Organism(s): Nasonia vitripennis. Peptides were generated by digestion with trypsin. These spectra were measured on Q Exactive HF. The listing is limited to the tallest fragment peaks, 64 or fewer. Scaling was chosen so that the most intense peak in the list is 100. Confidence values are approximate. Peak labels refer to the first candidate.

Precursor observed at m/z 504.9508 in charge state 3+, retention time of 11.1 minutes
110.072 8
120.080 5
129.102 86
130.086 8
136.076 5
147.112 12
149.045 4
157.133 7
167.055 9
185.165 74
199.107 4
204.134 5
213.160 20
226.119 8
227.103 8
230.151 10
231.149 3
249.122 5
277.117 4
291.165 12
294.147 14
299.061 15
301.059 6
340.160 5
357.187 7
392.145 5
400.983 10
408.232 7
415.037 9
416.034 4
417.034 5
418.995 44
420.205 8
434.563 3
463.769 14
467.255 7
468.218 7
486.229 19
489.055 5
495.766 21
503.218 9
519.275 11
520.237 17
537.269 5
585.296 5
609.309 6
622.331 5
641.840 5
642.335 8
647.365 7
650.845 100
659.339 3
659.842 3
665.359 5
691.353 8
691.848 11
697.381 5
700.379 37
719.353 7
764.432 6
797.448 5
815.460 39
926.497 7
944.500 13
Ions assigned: y1-H2O (129.10) | y1-NH3 (130.09) | y1 (147.11) | a2 (185.17) | EP-CO internal (199.11) | y2 (204.13) | b2 (213.16) | EP internal (227.10) | y3 (291.17) | GGNK internal (357.19) | y8++ (408.23) | y4 (420.21) | y14+++ (467.26) | y5 (519.28) | y12++ (622.33) | y13-H2O++ (641.84) | y13-NH3++ (642.34) | y6 (647.37) | y13++ (650.85) | y14++ (700.38) | y8-H2O (797.45) | y8 (815.46) | y9-H2O (926.50) | y9 (944.50)
Leading candidate: IVGGNKEPAKVESGK, 99%
PTMs: none
Elemental formula: C65H113N19O22
Error: -0.1 ppm
Explained intensity: 59%
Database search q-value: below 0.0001
Taxon: Nasonia vitripennis
Precursor neutral mass: 1511.831 Da
Order not fixed by the main ion series: G4-K6, P8-A9